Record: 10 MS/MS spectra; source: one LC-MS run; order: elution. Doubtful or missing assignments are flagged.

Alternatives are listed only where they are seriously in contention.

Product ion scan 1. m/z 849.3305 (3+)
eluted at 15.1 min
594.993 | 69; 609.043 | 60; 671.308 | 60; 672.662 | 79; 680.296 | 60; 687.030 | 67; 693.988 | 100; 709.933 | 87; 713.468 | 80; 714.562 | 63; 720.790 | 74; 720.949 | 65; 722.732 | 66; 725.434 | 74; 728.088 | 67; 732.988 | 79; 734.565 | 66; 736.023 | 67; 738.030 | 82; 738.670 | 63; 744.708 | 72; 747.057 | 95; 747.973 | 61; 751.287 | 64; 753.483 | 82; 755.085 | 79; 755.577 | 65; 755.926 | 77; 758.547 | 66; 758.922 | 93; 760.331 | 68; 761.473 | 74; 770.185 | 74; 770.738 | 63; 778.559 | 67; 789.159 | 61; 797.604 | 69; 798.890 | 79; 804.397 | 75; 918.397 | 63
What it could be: not identified

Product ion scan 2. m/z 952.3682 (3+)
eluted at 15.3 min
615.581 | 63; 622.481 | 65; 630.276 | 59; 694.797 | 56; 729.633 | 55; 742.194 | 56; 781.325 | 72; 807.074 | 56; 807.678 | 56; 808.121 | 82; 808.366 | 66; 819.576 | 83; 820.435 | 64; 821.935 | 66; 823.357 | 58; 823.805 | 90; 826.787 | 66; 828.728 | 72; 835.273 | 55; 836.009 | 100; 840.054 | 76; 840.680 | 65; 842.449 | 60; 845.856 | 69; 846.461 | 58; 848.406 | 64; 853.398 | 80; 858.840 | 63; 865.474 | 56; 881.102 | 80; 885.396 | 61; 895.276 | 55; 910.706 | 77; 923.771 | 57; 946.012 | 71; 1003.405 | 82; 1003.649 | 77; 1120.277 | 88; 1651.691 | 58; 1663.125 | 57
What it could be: not identified

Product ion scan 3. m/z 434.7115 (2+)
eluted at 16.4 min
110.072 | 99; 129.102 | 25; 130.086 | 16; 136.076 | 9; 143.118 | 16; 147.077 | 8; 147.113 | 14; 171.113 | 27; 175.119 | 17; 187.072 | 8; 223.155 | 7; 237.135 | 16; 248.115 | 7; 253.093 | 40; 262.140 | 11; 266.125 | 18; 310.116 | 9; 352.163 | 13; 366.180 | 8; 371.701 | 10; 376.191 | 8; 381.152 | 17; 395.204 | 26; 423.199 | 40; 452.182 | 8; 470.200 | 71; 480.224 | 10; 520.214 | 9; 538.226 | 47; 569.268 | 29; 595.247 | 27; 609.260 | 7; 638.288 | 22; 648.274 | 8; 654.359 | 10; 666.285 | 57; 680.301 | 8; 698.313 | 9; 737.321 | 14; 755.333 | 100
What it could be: not identified

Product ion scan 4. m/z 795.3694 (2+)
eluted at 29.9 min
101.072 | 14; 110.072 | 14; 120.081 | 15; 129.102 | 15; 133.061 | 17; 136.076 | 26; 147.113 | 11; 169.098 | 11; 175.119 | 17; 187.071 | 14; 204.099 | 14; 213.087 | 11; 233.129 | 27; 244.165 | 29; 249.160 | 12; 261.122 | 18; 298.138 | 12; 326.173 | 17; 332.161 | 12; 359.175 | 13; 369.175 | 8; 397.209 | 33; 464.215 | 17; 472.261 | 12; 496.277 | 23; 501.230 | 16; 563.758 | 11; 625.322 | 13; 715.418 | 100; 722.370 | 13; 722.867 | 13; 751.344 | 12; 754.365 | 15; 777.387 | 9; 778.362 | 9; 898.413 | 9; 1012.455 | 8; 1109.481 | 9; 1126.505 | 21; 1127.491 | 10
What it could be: unassigned

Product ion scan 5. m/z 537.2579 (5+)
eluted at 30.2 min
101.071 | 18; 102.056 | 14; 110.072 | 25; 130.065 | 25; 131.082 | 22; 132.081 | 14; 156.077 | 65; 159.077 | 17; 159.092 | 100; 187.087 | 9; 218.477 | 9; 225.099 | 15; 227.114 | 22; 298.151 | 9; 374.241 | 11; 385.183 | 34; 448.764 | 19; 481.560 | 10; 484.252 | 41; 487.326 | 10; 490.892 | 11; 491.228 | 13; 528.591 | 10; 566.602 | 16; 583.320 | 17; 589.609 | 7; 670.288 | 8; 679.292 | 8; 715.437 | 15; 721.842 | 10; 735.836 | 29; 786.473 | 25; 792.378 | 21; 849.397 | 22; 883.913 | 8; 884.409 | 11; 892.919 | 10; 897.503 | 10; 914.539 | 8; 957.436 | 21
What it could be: unassigned

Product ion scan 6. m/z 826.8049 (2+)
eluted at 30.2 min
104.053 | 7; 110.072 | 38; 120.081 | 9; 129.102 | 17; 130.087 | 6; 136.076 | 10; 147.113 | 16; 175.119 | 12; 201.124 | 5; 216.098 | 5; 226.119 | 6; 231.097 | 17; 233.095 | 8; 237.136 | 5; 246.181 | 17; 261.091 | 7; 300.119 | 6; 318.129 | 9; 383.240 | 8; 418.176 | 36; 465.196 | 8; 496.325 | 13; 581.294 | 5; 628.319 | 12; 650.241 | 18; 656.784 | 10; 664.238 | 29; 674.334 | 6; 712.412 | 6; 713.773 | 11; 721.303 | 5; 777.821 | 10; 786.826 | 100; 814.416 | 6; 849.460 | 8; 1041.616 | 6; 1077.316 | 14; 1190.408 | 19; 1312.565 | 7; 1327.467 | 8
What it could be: no reliable match

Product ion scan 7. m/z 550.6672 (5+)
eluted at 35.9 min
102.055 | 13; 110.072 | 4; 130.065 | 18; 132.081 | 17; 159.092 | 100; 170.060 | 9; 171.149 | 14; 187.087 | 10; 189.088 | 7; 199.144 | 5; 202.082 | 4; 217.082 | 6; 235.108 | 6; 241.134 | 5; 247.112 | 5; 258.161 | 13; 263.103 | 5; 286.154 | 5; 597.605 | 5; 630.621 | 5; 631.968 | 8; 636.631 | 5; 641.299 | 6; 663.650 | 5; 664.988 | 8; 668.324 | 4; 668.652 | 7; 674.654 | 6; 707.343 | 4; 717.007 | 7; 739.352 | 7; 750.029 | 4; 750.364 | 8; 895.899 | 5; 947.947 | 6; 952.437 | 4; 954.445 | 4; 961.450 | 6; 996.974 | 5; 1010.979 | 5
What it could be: no reliable match

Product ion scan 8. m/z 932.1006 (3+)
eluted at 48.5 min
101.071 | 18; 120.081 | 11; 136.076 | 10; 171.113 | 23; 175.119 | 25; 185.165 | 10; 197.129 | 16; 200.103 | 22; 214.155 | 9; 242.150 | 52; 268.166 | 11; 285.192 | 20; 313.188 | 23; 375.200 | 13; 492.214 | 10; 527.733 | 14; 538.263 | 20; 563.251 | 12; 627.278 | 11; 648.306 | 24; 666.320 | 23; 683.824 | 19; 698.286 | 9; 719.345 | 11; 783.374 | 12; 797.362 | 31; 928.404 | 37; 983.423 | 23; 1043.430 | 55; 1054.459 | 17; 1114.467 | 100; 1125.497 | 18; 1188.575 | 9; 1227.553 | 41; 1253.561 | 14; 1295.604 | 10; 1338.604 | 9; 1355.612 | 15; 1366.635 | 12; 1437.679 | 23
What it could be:
1) LGAAP[+15.9949]GYHGADLGDAGQIADMMQYAER (more likely than not, 80%)
2) LGAAPGYH[+15.9949]GADLGDAGQIADMMQYAER (less likely, 10%)
Fragment assignments for the first candidate: 101.071 [Imm-Q] | 136.076 [Imm-Y] | 171.113 [b2] | 175.119 [y1] | 200.103 [int. GAA] | 214.155 [a3] | 242.150 [b3] | 285.192 [a4] | 313.188 [b4] | 375.200 [y3] | 538.263 [y4] | 648.306 [y5-H2O] | 666.320 [y5] | 783.374 [b8] | 797.362 [y6] | 928.404 [y7] | 1043.430 [y8] | 1114.467 [y9] | 1227.553 [y10] | 1355.612 [y11]

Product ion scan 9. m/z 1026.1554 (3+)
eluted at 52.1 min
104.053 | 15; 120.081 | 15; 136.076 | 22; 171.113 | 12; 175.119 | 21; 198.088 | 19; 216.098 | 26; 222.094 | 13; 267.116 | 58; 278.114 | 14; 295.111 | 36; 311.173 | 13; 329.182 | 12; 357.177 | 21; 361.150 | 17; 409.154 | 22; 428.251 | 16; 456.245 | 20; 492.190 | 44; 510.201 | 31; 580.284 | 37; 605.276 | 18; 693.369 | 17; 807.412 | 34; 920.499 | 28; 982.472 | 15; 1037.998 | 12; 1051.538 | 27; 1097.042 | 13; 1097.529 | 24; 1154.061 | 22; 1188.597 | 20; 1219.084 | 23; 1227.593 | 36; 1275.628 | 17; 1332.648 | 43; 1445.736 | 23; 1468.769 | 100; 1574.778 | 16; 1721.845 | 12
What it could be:
1) MYNTIFNTQNQFELGSHMLNLGGQYR (almost certain, 99%)
Formula: C135H202N38O41S2; Cleavages seen: 18 of 25
Fragment assignments: 104.053 [Imm-M] | 120.081 [Imm-F] | 136.076 [Imm-Y] | 171.113 [int. LG] | 175.119 [y1] | 198.088 [int. NT-H2O] | 216.098 [int. NT] | 267.116 [a2] | 278.114 [int. YN] | 295.111 [b2] | 311.173 [int. NTI-H2O] | 329.182 [int. NTI] | 409.154 [b3] | 492.190 [b4-H2O] | 510.201 [b4] | 580.284 [y5] | 605.276 [b5-H2O] | 693.369 [y6] | 807.412 [y7] | 920.499 [y8] | 982.472 [y17^2+] | 1037.998 [y18-NH3^2+] | 1051.538 [y9] | 1154.061 [y20^2+] | 1188.597 [y10] | 1219.084 [y21-NH3^2+] | 1227.593 [y21^2+] | 1275.628 [y11] | 1332.648 [y12] | 1445.736 [y13] | 1574.778 [y14] | 1721.845 [y15]

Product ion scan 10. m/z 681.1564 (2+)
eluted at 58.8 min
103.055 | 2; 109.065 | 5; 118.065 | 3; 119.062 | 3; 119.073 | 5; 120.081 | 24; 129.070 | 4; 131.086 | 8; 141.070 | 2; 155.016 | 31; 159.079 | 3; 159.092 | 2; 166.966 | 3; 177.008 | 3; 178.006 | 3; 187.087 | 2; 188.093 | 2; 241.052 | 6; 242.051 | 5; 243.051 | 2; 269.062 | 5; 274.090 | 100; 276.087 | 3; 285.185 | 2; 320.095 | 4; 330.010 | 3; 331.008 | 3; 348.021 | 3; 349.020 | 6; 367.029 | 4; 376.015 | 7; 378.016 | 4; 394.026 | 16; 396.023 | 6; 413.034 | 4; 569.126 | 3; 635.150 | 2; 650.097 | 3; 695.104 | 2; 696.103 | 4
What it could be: unassigned

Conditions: Proteolysis: trypsin. The peptides were measured on Q Exactive.